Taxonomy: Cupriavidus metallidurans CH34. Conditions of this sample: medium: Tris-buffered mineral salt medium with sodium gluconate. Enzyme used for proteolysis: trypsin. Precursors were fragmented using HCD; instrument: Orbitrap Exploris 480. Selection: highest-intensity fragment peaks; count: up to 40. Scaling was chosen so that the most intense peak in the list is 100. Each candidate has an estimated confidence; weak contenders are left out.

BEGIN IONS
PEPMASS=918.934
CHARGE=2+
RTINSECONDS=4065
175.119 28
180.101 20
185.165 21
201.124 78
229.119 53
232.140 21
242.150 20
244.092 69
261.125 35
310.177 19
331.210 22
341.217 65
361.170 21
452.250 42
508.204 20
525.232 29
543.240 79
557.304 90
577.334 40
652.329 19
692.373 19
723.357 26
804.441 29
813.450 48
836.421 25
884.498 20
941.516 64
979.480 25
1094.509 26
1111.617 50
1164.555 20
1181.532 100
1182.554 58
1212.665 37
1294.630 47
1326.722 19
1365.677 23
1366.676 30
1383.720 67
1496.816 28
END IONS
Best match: DLDQAISDQQAAEAAYK
ID confidence: high
Lower-ranked matches: none in contention
Molecular formula: C77H121N21O31 | Calculated monoisotopic mass: 1835.8537 Da | Share of listed intensity explained: 38% | Cleavages seen: 10 of 16 | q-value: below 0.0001 | Species: Cupriavidus metallidurans | Neutral mass: 1835.853 Da | Order not shown by the fragments: D1-L2, D3-Q4, A12-E13, Y16-K17
Assignments: y11 = 1181.532, b5 = 543.240, a2 = 201.124, b2 = 229.119, y12 = 1294.630, y4 = 452.250, y13 isotope = 1366.676, b5-H2O = 525.232, y7 = 723.357, y10 = 1094.509, y9 = 979.480, y13 = 1365.677, y2 = 310.177, y6 = 652.329